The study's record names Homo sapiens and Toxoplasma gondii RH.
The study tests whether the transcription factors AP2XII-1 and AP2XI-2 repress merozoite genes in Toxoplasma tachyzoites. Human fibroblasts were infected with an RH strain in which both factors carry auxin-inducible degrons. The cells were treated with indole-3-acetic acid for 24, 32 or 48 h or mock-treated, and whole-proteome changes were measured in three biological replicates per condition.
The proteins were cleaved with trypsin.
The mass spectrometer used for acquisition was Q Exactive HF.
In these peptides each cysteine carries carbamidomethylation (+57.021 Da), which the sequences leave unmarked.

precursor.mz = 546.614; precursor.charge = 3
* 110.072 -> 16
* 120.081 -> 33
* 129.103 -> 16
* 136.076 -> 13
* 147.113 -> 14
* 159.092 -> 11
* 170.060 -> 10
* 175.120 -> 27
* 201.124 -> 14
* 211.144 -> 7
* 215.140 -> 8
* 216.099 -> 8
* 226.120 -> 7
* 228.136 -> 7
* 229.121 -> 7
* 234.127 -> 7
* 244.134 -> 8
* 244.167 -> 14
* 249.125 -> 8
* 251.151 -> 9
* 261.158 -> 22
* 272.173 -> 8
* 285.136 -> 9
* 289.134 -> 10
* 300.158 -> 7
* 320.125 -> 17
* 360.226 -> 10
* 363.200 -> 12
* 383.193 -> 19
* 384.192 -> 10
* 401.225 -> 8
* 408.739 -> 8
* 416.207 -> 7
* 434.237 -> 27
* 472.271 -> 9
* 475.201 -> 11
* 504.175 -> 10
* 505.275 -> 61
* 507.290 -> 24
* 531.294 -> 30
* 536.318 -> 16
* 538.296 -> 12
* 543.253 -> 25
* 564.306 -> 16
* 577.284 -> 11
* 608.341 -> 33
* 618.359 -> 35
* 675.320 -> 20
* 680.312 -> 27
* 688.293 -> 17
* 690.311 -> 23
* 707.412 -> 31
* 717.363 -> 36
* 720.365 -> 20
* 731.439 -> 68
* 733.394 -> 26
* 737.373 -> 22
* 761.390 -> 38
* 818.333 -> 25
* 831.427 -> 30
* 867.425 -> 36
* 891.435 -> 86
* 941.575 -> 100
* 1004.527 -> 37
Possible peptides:
- SGAVCVEDIVTFVNK	0.99
Modified residues: only the fixed ones
Molecular formula: C71H116N18O24S
Calculated monoisotopic mass: 1636.8131 Da
Precursor neutral mass: 1636.820 Da
Fragment matches:
120.081 → immonium F
129.103 → y1-H2O
147.113 → y1
216.099 → b3
244.134 → y2-NH3
261.158 → y2
360.226 → y3
475.201 → b5
507.290 → y4
608.341 → y5
707.412 → y6
818.333 → b8